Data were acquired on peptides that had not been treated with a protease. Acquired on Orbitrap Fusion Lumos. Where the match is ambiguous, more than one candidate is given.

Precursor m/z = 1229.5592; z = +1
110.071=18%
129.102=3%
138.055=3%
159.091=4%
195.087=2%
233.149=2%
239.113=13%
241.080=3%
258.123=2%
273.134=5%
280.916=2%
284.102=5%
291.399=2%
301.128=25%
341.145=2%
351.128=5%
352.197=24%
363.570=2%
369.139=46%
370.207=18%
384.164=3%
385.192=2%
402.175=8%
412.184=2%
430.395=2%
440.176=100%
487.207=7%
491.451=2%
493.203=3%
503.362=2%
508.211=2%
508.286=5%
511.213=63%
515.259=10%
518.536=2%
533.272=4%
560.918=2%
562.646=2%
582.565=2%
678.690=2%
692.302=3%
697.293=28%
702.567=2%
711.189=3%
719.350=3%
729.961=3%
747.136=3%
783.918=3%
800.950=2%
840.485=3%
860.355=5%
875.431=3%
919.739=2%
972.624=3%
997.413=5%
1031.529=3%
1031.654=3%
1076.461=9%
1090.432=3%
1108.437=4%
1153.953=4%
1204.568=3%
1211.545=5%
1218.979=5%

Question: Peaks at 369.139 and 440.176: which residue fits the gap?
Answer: A gap of 71.037 fits alanine (A), residue mass 71.037.

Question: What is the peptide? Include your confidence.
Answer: [-17.0265]-QEQAAWYHTL
Confidence: confident
Close rivals: none in contention

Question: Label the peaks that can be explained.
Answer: 440.176 = b4, 511.213 = b5, 369.139 = b3, 697.293 = b6, 301.128 = int(YH), 352.197 = y3-H2O, 110.071 = imm. H, 370.207 = y3, 239.113 = int(HT), 515.259 = y4-H2O, 402.175 = int(YHT), 487.207 = int(WYH), 860.355 = b7, 1211.545 = prec-H2O, 997.413 = b8, 273.134 = int(YH-CO), 533.272 = y4, 159.091 = imm. W, 719.350 = y5, 384.164 = int(YHT-H2O), 241.080 = b2, 493.203 = b5-H2O, 258.123 = int(AW), 341.145 = a3, 412.184 = a4, 233.149 = y2

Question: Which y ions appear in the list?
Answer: y2, y3, y4 and y5.

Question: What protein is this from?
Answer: Membrane progestin receptor beta (PAQR8, Q8TEZ7), residues 241 to 250.

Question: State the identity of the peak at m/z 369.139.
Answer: The ion b3 gives the peak at m/z 369.139; it corresponds to the first 3 residues (QEQ), charge 1+.